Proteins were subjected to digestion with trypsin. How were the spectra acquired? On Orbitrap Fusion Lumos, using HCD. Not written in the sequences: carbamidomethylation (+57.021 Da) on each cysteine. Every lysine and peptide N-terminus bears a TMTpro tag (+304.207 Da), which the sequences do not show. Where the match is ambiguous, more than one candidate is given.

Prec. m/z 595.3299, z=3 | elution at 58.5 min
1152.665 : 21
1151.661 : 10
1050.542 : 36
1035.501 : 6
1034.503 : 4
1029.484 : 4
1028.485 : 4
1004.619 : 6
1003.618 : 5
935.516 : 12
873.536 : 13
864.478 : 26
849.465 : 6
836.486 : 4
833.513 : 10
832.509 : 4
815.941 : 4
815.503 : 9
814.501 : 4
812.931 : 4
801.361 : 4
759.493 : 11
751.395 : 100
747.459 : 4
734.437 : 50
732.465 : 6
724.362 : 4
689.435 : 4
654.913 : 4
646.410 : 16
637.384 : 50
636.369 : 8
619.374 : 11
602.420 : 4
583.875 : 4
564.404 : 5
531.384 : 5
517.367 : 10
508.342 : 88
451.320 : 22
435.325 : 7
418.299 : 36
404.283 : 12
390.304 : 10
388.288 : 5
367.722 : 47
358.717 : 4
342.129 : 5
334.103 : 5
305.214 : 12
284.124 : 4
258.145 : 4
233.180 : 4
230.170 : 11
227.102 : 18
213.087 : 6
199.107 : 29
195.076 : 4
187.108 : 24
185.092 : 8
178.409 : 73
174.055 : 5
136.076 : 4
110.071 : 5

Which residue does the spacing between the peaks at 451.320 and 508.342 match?
Gap 57.022: glycine (G), residue mass 57.021.

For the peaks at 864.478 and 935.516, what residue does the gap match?
The step is 71.038; alanine (A) has residue mass 71.037 and matches it.

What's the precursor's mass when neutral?
1782.968 Da, which is the difference m/z − 1.00728 multiplied by 3.

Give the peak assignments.
751.395 b3, 508.342 y2, 734.437 y4, 637.384 y3, 367.722 y4^2, 1050.542 b6, 418.299 b1, 199.107 internal PE-28, 864.478 b4, 451.320 y1, 227.102 internal PE, 935.516 b5, 305.214 cleaved tag, 619.374 y3-18, 390.304 a1, 185.092 internal DP-28, 636.369 b2, 213.087 internal DP, 849.465 y5, 342.129 internal DPE, 334.103 internal W(diox)D, 358.717 y4-18^2, 836.486 a4, 284.124 internal ADP

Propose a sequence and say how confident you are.
1) IW(diox)DLADPEGK [90%]

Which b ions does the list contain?
b1, b2, b3, b4, b5 and b6.

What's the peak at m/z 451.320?
m/z: 451.320 | Ion: y1 | Description: the last residue (K), charge 1+